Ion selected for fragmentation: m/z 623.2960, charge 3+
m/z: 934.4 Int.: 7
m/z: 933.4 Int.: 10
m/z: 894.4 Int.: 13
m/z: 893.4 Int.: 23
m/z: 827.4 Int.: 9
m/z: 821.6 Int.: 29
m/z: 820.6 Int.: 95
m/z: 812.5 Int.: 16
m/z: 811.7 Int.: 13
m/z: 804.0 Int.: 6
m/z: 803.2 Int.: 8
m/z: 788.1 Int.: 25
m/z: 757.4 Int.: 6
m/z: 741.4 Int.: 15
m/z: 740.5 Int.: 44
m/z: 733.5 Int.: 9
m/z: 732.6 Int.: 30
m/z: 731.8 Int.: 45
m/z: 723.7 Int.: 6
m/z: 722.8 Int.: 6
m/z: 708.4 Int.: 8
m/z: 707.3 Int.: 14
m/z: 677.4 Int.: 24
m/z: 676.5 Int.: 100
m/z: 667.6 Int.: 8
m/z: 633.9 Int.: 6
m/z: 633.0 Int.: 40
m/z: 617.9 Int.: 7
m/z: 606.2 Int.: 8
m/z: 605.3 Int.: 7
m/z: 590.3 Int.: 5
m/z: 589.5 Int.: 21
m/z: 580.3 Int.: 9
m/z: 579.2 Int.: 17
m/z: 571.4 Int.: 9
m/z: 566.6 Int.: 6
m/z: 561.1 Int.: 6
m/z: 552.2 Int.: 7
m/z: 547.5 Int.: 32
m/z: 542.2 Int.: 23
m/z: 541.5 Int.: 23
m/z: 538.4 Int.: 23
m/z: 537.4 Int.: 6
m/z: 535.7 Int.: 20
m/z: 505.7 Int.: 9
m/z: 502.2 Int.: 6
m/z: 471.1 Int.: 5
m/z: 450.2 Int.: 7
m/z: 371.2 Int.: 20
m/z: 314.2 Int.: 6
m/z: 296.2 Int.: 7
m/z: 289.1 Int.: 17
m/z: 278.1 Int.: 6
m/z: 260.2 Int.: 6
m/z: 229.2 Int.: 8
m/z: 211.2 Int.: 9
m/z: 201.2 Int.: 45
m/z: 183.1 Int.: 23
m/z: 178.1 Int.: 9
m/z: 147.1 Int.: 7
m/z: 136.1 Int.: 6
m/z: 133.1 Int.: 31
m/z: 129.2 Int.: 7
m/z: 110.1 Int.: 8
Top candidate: EVC(+57.02)QSSGQVWKEQFR
Confidence in the match: 99%
Runners-up: none in contention
Mods: carbamidomethylation on C3; Molecular formula: C80H122N24O26S; Explained intensity: 46%; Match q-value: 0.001; Protein: F-box only protein 21 (Fbxo21, Q8VDH1); Location: 64-78; Organism: Mus musculus
Ion assignments: 676.5 [y11^2+], 820.6 [y13^2+], 201.2 [a2], 740.5 [y12^2+], 633.0 [y10^2+], 547.5 [y13^3+], 893.4 [y6], 589.5 [y9^2+], 371.2 [b3-H2O], 579.2 [y4], 707.3 [y5], 894.4 [y6 iso1], 211.2 [b2-H2O], 708.4 [y5 iso1], 229.2 [b2], 450.2 [y3]

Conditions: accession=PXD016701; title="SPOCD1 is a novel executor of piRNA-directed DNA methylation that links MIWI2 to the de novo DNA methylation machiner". The biological material was derived from Mus musculus. Sample details: material: foetal testis; time: embryonic day 16.5; genotype: wild type; treatment: benzonase; extract: anti-HA immunoprecipitation. For digestion, trypsin was used. Which instrument and fragmentation? Orbitrap Fusion Lumos and HCD. Fragments were measured at unit resolution, so match them within 0.5 m/z.